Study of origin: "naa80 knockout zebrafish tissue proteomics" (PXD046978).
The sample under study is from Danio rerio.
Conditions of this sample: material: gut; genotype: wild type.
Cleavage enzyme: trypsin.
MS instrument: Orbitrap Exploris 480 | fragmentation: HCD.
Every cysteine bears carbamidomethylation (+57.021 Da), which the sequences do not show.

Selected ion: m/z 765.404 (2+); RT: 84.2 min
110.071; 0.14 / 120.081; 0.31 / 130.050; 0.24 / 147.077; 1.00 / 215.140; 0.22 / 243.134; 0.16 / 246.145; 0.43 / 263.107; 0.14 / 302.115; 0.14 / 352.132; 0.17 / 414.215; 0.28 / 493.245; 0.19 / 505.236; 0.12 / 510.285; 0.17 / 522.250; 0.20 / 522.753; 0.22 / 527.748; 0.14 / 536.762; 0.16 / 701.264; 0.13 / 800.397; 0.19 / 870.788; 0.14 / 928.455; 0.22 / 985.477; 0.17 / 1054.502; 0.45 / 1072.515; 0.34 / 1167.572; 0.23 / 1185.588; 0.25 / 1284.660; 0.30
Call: LYHISDAQGSLVVQ
Chance of being right: 99%
PTMs: none
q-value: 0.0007
Organism: Danio rerio
Cleavage: one end was not made by the enzyme
Order not shown by the fragments: L1-H3, I4-A7
Ions assigned: 147.077 y1, 1054.502 b10-H2O, 246.145 y2, 1072.515 b10, 1284.660 b12, 414.215 b3, 1185.588 b11, 130.050 y1-NH3, 1167.572 b11-H2O, 928.455 b8, 800.397 b7, 493.245 b9²⁺, 985.477 b9, 536.762 b10²⁺, 110.071 H immonium, 527.748 b10-H2O²⁺